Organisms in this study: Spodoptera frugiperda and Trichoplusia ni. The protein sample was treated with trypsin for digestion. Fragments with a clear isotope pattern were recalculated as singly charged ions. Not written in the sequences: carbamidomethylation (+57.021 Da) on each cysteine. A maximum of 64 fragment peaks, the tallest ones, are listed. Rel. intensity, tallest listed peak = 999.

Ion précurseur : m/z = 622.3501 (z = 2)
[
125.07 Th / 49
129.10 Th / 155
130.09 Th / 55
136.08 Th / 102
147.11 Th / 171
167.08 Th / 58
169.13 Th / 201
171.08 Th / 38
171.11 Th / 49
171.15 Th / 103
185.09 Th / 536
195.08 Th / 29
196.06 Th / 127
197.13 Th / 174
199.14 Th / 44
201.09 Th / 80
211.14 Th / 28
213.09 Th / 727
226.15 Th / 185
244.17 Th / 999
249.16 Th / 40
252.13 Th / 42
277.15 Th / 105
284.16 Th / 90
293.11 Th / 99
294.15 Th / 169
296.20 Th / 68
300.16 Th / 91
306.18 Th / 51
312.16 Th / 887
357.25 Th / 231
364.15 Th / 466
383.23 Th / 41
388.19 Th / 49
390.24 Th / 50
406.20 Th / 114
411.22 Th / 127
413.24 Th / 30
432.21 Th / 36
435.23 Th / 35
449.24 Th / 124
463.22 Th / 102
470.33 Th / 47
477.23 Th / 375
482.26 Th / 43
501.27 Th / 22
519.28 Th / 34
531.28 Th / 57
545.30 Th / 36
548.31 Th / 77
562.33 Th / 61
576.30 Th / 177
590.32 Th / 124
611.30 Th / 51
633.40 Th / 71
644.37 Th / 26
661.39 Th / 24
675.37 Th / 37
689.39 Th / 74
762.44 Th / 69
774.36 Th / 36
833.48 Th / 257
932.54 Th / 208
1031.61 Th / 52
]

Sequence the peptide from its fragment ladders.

The neutral mass calculated from the precursor m/z 622.3501 and charge 2+ is 1242.686 Da.

y series, reading in from the C-terminus, initial value water plus a proton (19.018):
y1 147.11: +128.09 = K
y2 244.17: +97.06 = P
y3 357.25: +113.08 = L/I
y4 470.33: +113.08 = L/I
y5 633.40: +163.07 = Y
y6 762.44: +129.04 = E
y7 833.48: +71.04 = A
y8 932.54: +99.06 = V
y9 1031.61: +99.07 = V
From the end of the y ladder to the whole peptide (MH+): 212.08 = a gap (could be D + P, in either order)

The b-ion series, read from the N-terminus, with a start of 1.007 (one proton):
b2 213.09: +212.08 = a gap (could be D + P, in either order)
b3 312.16: +99.07 = V
b4 411.22: +99.06 = V
b5 482.26: +71.04 = A
b6 611.30: +129.04 = E
b7 774.36: +163.06 = Y

These steps get as far as (212.08 Da)VVAEYLLPK, leaving the gaps open. Any L could be I.

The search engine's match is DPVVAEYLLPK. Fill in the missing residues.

212.08 = DP (calculated 212.080)
Peptide mass: 1242.686 Da (calculated).

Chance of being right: 0.99
What each peak is: y1-H2O at 129.10 | y1-NH3 at 130.09 | imm. Y at 136.08 | y1 at 147.11 | int. PV-CO at 169.13 | int. VA at 171.11 | int. VV-CO at 171.15 | a2 at 185.09 | b2-H2O at 195.08 | int. PV at 197.13 | int. VV at 199.14 | int. AE at 201.09 | int. LP at 211.14 | b2 at 213.09 | y2-H2O at 226.15 | y2 at 244.17 | int. YL-CO at 249.16 | int. YL at 277.15 | a3 at 284.16 | int. EY at 293.11 | b3-H2O at 294.15 | int. PVV at 296.20 | int. VAE at 300.16 | b3 at 312.16 | y3 at 357.25 | int. AEY at 364.15 | a4 at 383.23 | int. EYL-H2O at 388.19 | int. YLL at 390.24 | int. EYL at 406.20 | b4 at 411.22 | int. VAEY at 463.22 | y4 at 470.33 | int. AEYL at 477.23 | b5 at 482.26 | int. EYLL at 519.28 | b6 at 611.30 | y5 at 633.40 | y6 at 762.44 | b7 at 774.36 | y7 at 833.48 | y8 at 932.54 | y9 at 1031.61